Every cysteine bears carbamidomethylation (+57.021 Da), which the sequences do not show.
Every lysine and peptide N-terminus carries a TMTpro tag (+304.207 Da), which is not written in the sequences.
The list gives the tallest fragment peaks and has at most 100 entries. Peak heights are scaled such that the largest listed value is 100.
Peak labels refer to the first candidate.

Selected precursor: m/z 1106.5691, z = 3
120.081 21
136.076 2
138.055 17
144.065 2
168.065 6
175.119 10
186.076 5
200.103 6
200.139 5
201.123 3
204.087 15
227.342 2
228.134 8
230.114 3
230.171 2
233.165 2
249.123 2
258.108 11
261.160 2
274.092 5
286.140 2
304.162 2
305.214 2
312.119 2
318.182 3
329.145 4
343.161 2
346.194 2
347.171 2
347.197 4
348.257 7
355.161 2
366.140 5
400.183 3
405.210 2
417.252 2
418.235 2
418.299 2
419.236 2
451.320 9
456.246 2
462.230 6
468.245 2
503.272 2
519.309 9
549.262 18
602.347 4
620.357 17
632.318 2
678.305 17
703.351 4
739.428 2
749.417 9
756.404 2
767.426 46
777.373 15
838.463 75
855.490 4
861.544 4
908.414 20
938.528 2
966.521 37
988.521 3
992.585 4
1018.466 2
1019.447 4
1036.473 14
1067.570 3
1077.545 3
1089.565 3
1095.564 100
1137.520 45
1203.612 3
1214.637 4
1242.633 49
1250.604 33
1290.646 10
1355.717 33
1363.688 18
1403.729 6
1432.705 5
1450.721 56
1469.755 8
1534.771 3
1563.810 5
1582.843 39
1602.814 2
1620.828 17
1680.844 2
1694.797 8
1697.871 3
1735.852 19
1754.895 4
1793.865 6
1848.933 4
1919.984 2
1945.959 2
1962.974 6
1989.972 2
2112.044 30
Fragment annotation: {"b7+": 1095.564, "b5+": 838.463, "y13+": 1450.721, "b8+": 1242.633, "b4+": 767.426, "y10+": 1137.520, "b11+": 1582.843, "b6+": 966.521, "y11+": 1250.604, "b9+": 1355.717, "imm. F": 120.081, "y8+": 908.414, "y16+": 1735.852, "y12+": 1363.688, "y5+": 549.262, "y6+": 678.305, "y15+": 1620.828, "b3+": 620.357, "y7+": 777.373, "y9+": 1036.473, "internal-QE": 258.108, "y1+": 175.119, "b4-H2O+": 749.417, "b2+": 519.309, "internal-IN": 228.134, "b10+": 1469.755, "y4+": 462.230, "internal-AQ": 200.103, "y18+": 1962.974, "y13-H2O+": 1432.705, "internal-IN-CO": 200.139, "y14+": 1563.810, "y9-NH3+": 1019.447, "internal-AQE": 329.145, "b13+": 1754.895, "b3-H2O+": 602.347, "a8+": 1214.637, "y17+": 1848.933, "internal-TQ": 230.114, "b12+": 1697.871, "b7-H2O+": 1077.545, "internal-NLDG": 400.183, "internal-VT": 201.123, "a7+": 1067.570, "a4+": 739.428, "internal-FAQ": 347.171, "b12-NH3+": 1680.844, "internal-TF": 249.123, "internal-FI": 261.160, "y15-H2O+": 1602.814, "y2+": 304.162, "tag ion": 305.214, "internal-NLD": 343.161, "y3+": 405.210, "internal-LDG": 286.140, "y18-NH3+": 1945.959, "y9-H2O+": 1018.466, "internal-FI-CO": 233.165, "internal-INLD": 456.246, "a6+": 938.528}
Candidate: DVTFAQEFINLDGISLLTQMVESGTER
P(correct): 0.99
Modified residues: only the fixed ones
Formula: C139[13C]7H234N34[15N]2O49S
Source protein: Engulfment and cell motility 1 (Elmo1, G8CYZ7)
Taxon: Rattus norvegicus
Residues whose order the peaks leave open: D1-V2

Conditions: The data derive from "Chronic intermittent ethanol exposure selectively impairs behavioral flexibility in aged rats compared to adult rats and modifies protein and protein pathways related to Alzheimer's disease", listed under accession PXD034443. Material from Rattus norvegicus was analysed. Sample conditions: material: hippocampus; time: aged (70 weeks old at start); tmt mix: ethanol gavage and water gavage rats; fraction: 8. Proteolytic enzyme: trypsin. Mass spectrometer used: Q Exactive HF.